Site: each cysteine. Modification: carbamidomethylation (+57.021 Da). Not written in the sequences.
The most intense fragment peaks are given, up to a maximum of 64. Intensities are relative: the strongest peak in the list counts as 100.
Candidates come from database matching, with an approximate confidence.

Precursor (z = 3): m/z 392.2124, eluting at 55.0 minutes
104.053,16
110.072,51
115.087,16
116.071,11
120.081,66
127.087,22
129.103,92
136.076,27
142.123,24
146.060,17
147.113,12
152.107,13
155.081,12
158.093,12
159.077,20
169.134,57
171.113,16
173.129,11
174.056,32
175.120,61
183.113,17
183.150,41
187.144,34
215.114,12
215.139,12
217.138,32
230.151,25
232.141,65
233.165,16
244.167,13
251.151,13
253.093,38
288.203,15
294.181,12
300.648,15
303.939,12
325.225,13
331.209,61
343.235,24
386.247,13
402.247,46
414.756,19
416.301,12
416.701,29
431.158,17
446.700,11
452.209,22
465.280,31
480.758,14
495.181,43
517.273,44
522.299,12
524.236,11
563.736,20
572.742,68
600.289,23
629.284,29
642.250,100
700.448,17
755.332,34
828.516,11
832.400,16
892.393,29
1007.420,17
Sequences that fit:
#1 TKLPW[+31.9898]DAVGR (prob. 0.90)
Modifications: dioxidation on W5
Formula: C52H83N15O16
Error: +1.0 ppm
Organism: Mus musculus
Neutral mass: 1173.615 Da
Peaks accounted for: 158.093 (y1-NH3) | 175.120 (y1) | 215.114 (y2-NH3) | 230.151 (b2) | 232.141 (y2) | 325.225 (b3-H2O) | 331.209 (y3) | 343.235 (b3) | 402.247 (y4) | 416.701 (y7²⁺) | 431.158 (internal PW[+31.9898]D) | 517.273 (y5) | 832.400 (y7)

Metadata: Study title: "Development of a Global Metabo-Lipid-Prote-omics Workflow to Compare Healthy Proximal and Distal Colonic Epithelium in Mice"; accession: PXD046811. The sample comes from Mus musculus. Proximal and distal colonic epithelium of healthy wild-type mice were compared using a combined metabolomics, lipidomics and proteomics workflow. Each colon region was sampled from four mice in three biopsies each. The proteomics data are label-free. Conditions of this sample: genotype: wild type; health: healthy. The digesting enzyme was trypsin. These are HCD spectra acquired on Q Exactive HF-X.